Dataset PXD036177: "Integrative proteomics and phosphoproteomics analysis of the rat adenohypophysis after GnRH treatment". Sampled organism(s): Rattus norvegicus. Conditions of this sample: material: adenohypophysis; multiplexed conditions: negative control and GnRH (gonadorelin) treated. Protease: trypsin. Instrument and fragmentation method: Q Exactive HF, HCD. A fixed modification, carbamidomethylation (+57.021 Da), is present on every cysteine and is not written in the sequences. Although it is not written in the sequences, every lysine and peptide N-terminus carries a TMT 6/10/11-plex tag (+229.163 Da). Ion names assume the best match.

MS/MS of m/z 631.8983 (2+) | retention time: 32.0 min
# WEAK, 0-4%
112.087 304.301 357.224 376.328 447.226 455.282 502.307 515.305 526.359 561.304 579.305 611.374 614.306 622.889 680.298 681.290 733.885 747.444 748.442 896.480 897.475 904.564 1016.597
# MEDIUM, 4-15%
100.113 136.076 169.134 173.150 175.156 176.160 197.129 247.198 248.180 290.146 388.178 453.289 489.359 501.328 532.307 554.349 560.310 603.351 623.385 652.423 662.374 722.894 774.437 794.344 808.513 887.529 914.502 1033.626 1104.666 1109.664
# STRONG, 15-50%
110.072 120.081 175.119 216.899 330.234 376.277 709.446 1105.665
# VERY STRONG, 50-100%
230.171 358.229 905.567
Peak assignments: 376.277 (y1), 489.359 (y2), 652.423 (y3), 709.446 (y4), 808.513 (y5), 905.567 (y6), 453.289 (y6 2+), 358.229 (b1), 455.282 (b2), 554.349 (b3), 611.374 (b4), 774.437 (b5), 887.529 (b6), 330.234 (a1), 526.359 (a3), 622.889 (precursor-H2O 2+), 623.385 (precursor-NH3 2+), 169.134 (internal PV-CO), 197.129 (internal PV), 136.076 (immonium Y), 230.171 (intact tag)
Ranking:
1) QPVGYLK - 0.99
Mods: only the fixed ones
Chemical formula: C54[13C]8H101N11[15N]2O14
Intensity explained: 60%
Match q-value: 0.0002
From protein: General transcription factor IIF subunit 2 (Gtf2f2, Q01750)
Measured neutral mass: 1261.782 Da
Stretches of unproven order: none